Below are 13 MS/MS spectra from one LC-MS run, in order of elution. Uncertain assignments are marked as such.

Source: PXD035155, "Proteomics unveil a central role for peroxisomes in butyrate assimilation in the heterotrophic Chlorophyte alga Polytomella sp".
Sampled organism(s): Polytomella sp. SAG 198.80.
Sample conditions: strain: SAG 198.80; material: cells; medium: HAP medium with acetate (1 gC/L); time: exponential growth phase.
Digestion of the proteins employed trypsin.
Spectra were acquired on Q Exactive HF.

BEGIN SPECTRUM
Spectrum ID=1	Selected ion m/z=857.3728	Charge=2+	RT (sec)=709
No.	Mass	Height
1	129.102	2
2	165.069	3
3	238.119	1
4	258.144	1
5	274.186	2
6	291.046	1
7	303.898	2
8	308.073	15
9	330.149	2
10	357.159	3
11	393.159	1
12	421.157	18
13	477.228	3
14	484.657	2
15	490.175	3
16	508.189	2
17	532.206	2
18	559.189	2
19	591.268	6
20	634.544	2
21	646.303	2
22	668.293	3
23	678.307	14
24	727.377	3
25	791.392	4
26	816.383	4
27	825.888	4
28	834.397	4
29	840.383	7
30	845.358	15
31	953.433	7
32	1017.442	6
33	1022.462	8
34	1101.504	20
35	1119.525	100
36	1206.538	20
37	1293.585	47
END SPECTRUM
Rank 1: unidentified
Observed mass: 1712.731 Da

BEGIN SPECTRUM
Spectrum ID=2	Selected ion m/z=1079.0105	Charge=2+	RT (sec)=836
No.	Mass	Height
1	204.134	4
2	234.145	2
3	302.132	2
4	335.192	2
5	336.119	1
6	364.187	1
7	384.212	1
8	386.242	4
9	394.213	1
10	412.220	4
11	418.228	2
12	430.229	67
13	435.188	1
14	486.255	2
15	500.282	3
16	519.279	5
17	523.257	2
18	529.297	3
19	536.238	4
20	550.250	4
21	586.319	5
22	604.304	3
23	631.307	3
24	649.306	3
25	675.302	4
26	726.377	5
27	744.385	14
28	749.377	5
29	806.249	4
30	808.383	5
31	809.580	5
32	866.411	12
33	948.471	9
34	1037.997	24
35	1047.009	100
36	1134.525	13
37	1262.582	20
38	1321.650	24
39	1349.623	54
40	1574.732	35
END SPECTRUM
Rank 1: VFDTTLRDGEQSPGATM(+15.99)TSK (strong, 90%)
Calculated monoisotopic mass: 2156.0056 Da
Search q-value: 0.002
Observed mass: 2156.006 Da
Residues the ladder does not order: V1-D8, G9-E10, P13-A15, T16-M17, S19-K20
Identified fragments: prec-CH4SO++ = 1047.009, b12+ = 1349.623, b15+ = 1574.732, b11+ = 1262.582, y8-CH4SO+ = 744.385, b10+ = 1134.525, b8+ = 948.471, y8+ = 808.383, b12++ = 675.302, y4-CH4SO+ = 418.228, y3+ = 335.192, y2+ = 234.145, int(M(+15.99)TS) = 336.119

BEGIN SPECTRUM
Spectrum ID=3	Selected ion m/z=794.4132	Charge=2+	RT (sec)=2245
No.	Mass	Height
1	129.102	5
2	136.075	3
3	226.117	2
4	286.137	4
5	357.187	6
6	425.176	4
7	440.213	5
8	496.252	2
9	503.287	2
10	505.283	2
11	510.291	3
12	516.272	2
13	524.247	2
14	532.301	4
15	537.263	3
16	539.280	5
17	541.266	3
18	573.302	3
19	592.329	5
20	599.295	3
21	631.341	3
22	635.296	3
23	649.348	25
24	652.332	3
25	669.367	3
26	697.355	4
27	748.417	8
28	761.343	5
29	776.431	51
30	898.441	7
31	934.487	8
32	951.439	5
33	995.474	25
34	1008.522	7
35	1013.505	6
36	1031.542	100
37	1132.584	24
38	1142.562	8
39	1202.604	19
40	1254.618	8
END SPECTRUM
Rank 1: no confident match
Observed mass: 1586.812 Da

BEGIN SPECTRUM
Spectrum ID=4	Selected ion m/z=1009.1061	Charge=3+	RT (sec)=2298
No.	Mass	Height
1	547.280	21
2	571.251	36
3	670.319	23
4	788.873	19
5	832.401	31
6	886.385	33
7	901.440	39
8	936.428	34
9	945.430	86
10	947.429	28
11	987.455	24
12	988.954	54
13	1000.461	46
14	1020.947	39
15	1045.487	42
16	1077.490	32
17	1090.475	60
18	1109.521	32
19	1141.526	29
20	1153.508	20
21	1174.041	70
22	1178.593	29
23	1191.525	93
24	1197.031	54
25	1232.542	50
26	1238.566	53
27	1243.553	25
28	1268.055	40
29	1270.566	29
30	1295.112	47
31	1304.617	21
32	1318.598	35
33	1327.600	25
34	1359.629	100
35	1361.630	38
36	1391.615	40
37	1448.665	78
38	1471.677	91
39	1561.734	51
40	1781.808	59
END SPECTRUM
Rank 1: unknown
Observed mass: 3024.296 Da

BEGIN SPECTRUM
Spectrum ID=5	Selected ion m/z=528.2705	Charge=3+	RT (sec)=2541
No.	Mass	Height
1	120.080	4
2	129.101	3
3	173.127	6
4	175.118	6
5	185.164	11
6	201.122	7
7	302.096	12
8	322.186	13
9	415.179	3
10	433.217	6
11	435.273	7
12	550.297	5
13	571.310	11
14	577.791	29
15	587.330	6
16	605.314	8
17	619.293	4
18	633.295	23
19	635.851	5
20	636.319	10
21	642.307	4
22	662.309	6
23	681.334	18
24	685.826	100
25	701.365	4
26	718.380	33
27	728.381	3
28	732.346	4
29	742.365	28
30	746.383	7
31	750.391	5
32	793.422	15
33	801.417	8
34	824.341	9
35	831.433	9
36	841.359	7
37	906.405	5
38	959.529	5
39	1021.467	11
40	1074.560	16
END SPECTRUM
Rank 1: M(+15.99)LFRPGWEDIFR (weak, 60%); alternatively another sequence or form (weak, 40%)
Observed mass: 1581.790 Da
Identified fragments: b6+ = 718.380, y2+ = 322.186, y3+ = 435.273, y1+ = 175.118, y6++ = 433.217, y5-NH3+ = 662.309, y4+ = 550.297, F immonium = 120.080

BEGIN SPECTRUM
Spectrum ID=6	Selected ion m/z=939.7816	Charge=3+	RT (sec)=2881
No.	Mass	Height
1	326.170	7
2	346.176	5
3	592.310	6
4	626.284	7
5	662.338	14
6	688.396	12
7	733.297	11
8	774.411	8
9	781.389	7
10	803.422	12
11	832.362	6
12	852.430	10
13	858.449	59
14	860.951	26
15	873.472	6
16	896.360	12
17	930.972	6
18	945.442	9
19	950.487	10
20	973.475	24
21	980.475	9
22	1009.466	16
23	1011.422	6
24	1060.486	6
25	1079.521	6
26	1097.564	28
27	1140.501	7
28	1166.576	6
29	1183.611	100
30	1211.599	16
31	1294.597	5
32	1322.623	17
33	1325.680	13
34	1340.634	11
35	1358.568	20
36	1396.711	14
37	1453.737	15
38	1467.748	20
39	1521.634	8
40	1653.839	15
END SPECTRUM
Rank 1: YSLFDPC(+57.02)KEM(+15.99)AYIPLDPVMQAQGK (strong, 90%)
Calculated monoisotopic mass: 2816.3223 Da
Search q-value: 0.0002
Observed mass: 2816.323 Da
Residues the ladder does not order: Y1-D5, P6-E9, M10-A11, P14-L15, P17-K24
Identified fragments: y11+ = 1183.611, y8+ = 858.449, y9+ = 973.475, b11+ = 1358.568, int(PC(+57.02)KEM(+15.99)A) = 733.297, b12+ = 1521.634, b9+ = 1140.501, int(PLD) = 326.170, b5+ = 626.284, y11++ = 592.310, y11-NH3+ = 1166.576, b3-H2O+ = 346.176

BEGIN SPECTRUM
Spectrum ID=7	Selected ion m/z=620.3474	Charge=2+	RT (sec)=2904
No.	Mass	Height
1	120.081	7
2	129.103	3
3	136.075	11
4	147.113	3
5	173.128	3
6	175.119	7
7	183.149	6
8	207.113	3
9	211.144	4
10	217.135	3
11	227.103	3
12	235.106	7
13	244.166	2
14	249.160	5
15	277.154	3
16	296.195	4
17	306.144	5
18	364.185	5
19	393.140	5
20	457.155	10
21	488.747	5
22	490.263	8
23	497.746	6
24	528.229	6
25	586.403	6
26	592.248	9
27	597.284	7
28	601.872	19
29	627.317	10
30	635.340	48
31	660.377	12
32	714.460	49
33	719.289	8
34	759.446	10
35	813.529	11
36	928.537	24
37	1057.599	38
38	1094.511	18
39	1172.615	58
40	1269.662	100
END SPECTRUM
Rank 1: not identified
Observed mass: 1238.680 Da

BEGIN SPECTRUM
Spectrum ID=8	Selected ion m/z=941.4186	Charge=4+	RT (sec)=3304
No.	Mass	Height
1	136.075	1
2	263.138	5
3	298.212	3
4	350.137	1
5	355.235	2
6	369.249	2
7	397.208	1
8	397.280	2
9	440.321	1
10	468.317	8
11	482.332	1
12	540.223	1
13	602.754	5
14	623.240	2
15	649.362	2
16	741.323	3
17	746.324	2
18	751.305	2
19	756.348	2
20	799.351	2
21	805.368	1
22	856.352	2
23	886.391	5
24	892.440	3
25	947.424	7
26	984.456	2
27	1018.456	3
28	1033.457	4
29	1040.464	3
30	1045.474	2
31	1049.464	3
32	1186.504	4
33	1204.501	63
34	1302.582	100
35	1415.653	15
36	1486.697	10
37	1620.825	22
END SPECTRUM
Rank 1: ADYWSPGIESEGEFVEAYGALSSIPNHDGTEC(+57.02)FK (weak, 60%); alternatively another sequence or form (weak, 40%)
Observed mass: 3761.645 Da
Identified fragments: y10+ = 1204.501, y24+++ = 886.391, y10++ = 602.754, y10-H2O+ = 1186.504, y6+ = 741.323, y13++ = 746.324, b5+ = 623.240, y7+ = 856.352, Y immonium = 136.075, b3+ = 350.137, int(PGIE) = 397.208

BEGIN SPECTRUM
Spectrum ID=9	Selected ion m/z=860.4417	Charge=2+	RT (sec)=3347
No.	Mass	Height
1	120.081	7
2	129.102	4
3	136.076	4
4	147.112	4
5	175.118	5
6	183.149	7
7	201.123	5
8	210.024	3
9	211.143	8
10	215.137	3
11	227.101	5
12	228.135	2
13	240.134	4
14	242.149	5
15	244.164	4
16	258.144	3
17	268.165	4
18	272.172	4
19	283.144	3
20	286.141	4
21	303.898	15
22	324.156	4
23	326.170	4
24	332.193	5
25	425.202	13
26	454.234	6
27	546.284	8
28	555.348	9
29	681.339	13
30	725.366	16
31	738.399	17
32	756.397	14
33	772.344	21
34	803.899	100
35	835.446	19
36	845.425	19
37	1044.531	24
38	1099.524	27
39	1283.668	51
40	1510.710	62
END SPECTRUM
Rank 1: IPPELADVIFAEYDK (strong, 90%)
Calculated monoisotopic mass: 1718.8767 Da
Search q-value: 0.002
Observed mass: 1718.869 Da
Residues the ladder does not order: P3-A6, D7-V8, F10-E12, Y13-D14
Identified fragments: y14++ = 803.899, y9+ = 1099.524, y6+ = 772.344, b8+ = 835.446, y3+ = 425.202, b2+ = 211.143, a2+ = 183.149, F immonium = 120.081, int(IFA) = 332.193, int(PE) = 227.101, y1-H2O+ = 129.102, y1+ = 147.112, Y immonium = 136.076, int(PPE) = 324.156

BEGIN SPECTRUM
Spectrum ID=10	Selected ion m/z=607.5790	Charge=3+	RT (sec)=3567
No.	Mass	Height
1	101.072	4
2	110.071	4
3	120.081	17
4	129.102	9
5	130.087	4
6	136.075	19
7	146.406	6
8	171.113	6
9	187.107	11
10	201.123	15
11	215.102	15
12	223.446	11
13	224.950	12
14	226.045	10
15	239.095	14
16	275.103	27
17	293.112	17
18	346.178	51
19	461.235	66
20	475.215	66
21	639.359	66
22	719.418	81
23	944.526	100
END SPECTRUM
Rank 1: unknown
Observed mass: 1819.715 Da

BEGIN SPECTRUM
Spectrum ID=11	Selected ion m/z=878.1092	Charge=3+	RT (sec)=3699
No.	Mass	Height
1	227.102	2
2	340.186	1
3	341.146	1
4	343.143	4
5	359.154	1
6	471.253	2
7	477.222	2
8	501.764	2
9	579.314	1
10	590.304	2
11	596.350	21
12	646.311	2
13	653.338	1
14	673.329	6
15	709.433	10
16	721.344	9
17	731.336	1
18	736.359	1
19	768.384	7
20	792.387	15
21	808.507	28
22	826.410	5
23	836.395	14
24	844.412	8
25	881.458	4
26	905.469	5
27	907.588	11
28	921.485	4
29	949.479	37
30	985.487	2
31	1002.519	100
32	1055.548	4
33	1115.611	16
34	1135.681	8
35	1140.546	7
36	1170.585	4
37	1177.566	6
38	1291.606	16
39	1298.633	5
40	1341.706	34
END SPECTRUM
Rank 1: KGDAVAMYLPMNPELPIAMLAC(+57.02)AR (very strong, 99%)
Calculated monoisotopic mass: 2631.3045 Da
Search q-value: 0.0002
Observed mass: 2631.306 Da
Residues the ladder does not order: K1-V5, A6-M7, P10-M11, P13-E14, A21-R24
Identified fragments: y9+ = 1002.519, b9+ = 949.479, y12+ = 1341.706, b12+ = 1291.606, y10+ = 1115.611, y7+ = 792.387, b8+ = 836.395, y6+ = 721.344, b11+ = 1177.566, b7+ = 673.329, y8+ = 905.469, a9+ = 921.485, int(PMN) = 343.143, int(PE) = 227.102, y9-NH3+ = 985.487, y4+ = 477.222, b5+ = 471.253, y5+ = 590.304, y9++ = 501.764, b12++ = 646.311, int(PEL) = 340.186, int(NPE) = 341.146

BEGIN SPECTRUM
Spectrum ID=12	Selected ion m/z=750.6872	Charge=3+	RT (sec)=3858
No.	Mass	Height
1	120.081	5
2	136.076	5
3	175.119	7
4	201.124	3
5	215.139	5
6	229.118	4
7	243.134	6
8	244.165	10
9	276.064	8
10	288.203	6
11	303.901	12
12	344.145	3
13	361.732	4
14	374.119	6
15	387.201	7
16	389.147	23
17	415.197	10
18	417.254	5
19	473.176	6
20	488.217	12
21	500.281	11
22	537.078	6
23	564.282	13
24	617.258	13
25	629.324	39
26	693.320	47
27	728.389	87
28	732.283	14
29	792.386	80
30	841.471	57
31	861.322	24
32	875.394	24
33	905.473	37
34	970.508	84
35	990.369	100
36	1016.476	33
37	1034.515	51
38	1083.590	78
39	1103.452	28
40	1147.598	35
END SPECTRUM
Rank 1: C(+57.02)DIVEDEEILEIVEM(+15.99)EIR (very strong, 99%)
Calculated monoisotopic mass: 2249.0443 Da
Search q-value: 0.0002
Observed mass: 2249.040 Da
Residues the ladder does not order: C1-D2, M15-E16
Identified fragments: b8+ = 990.369, y6-CH4SO+ = 728.389, y6+ = 792.386, y7-CH4SO+ = 841.471, y8+ = 1034.515, y5+ = 693.320, y5-CH4SO+ = 629.324, y7+ = 905.473, y9+ = 1147.598, b9+ = 1103.452, b7+ = 861.322, b3+ = 389.147, b6+ = 732.283, y4+ = 564.282, b5+ = 617.258, b4+ = 488.217, y4-CH4SO+ = 500.281, b2+ = 276.064, y1+ = 175.119, int(EI) = 243.134, y2+ = 288.203, int(EDE) = 374.119, int(EI-CO) = 215.139, int(DI) = 229.118, int(VED) = 344.145, int(DI-CO) = 201.124

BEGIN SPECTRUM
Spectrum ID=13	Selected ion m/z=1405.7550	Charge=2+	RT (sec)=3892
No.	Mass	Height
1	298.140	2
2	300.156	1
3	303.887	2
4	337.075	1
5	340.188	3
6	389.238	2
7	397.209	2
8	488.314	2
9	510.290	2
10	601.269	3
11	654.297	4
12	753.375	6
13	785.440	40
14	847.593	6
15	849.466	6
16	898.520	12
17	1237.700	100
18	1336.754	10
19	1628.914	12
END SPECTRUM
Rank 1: GIESVEGVEAVIYQVPEILPAEVLEK (strong, 90%)
Calculated monoisotopic mass: 2809.5001 Da
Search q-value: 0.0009
Observed mass: 2809.495 Da
Residues the ladder does not order: G1-E3, S4-Q14, P16-I18, P20-E22, L24-K26
Identified fragments: y11+ = 1237.700, y7+ = 785.440, y8+ = 898.520, y12+ = 1336.754, b8-H2O+ = 753.375, b7-H2O+ = 654.297, int(PEI) = 340.188, y4+ = 488.314, int(PAEVL) = 510.290, int(PAE) = 298.140, y3+ = 389.238, int(PAEV) = 397.209, b3+ = 300.156